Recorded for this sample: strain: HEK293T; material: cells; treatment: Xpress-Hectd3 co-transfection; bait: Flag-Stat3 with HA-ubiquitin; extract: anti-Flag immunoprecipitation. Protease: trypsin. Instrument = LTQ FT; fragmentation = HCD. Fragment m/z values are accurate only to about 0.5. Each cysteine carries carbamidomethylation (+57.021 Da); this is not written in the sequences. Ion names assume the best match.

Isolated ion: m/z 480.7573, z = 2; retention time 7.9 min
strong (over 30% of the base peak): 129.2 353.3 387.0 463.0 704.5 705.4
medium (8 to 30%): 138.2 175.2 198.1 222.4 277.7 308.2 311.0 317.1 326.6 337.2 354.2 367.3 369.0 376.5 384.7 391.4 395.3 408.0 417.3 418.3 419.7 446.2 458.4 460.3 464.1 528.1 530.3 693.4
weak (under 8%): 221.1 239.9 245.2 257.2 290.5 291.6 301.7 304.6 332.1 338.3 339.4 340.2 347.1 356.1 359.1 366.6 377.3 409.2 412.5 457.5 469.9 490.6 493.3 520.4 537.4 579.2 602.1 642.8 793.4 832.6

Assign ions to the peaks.
175.2 is y1 +R, 520.4 is y4 +SEE, 704.5 is y6 +PS, 832.6 is y7 +K, 257.2 is b2 +KK, 337.2 is b3-NH3, 705.4 is y6+i

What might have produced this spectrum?
KKPSSEER, probability 98%

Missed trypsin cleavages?
1 altogether: after K1.

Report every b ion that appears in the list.
b2.

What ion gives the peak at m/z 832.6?
The peak at m/z 832.6 is the ion y7, which here means the last 7 residues (KPSSEER), charge 1+.